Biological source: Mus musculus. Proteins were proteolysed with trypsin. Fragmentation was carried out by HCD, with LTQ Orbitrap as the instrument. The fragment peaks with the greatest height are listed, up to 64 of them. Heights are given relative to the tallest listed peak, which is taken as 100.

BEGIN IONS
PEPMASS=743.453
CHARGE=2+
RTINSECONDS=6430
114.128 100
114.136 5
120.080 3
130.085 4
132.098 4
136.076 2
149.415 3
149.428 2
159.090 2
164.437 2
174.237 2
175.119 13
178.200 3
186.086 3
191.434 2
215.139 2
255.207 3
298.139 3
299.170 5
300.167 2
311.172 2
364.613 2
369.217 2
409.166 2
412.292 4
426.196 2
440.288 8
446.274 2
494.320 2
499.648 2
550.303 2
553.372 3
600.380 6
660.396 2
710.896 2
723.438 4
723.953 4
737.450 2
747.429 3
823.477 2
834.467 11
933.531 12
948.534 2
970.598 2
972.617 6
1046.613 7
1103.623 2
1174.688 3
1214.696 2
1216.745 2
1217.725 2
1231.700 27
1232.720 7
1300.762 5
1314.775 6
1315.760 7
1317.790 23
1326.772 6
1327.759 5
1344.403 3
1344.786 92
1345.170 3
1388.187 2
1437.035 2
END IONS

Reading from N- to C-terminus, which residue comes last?
Arginine (R).

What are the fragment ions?
| m/z | ion |
|---|---|
| 114.128 | a1 |
| 175.119 | y1 |
| 186.086 | int(GQ) |
| 215.139 | int(IT) |
| 255.207 | b2 |
| 299.170 | int(IGQ) |
| 412.292 | a4 |
| 440.288 | b4 |
| 446.274 | y4 |
| 553.372 | b5 |
| 660.396 | y6 |
| 747.429 | y7 |
| 834.467 | y8 |
| 933.531 | y9 |
| 1046.613 | y10 |
| 1174.688 | y11 |
| 1214.696 | y12-NH3 |
| 1231.700 | y12 |
| 1326.772 | y13-H2O |
| 1327.759 | y13-NH3 |
| 1344.786 | y13 |

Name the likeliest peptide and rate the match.
1. [Dimethyl]-LIGQIVSSITASLR, probability 90%

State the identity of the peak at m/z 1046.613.
It is y10 at m/z 1046.613: the last 10 residues (IVSSITASLR), charge 1+.